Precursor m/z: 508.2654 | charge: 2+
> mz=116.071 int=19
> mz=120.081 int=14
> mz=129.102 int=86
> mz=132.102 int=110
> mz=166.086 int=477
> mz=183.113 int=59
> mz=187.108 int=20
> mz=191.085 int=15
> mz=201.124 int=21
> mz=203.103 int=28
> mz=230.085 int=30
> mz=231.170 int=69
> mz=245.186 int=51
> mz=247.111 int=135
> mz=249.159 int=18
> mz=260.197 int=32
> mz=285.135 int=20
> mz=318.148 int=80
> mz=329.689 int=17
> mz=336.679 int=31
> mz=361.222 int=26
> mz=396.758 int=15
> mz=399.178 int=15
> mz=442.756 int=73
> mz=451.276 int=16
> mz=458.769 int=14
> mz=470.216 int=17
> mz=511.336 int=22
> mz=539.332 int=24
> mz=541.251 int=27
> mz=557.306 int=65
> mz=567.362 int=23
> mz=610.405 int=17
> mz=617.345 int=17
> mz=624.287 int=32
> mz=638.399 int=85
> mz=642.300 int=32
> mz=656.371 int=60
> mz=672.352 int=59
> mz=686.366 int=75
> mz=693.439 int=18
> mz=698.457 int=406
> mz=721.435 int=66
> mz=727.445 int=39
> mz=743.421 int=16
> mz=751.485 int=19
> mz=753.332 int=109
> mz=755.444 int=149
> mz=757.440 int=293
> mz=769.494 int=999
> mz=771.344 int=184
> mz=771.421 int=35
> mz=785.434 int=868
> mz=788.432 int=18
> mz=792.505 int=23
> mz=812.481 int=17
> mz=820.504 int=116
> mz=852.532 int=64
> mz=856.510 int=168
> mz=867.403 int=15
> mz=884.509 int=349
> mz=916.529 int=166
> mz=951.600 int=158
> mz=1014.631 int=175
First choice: FHNAATELL - 0.90
Molecular formula: C46H70N12O14
Calculated monoisotopic mass: 1014.5134 Da
Precursor error: +2.8 ppm
Intensity explained: 10%
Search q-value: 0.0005
Source protein: Zinc finger MIZ domain-containing protein 1 (ZMIZ1, Q9ULJ6)
Organism: Homo sapiens
Fragment annotation: 771.34 b7; 132.10 y1; 753.33 b7-H2O; 245.19 y2; 642.30 b6; 624.29 b6-H2O; 541.25 b5; 285.14 b2; 617.35 y6; 470.22 b4; 399.18 b3; 867.40 b8-NH3; 120.08 immonium F
Likely co-fragmented peptide: VM(ox)APRTVLL (2+), giving 247.11 b2; 318.15 b3; 672.35 b6; 698.46 y6; 769.49 y7; 771.42 b7; 884.51 b8; 916.53 y8

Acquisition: Biological source: Homo sapiens. Conditions of this sample: material: primary tumor tissue (colon); clinical group: colorectal adenocarcinoma; extract: HLA class I peptides (W6/32 immunoprecipitation). The analysis was done without digesting the sample with a protease. Instrument: Orbitrap Ascend.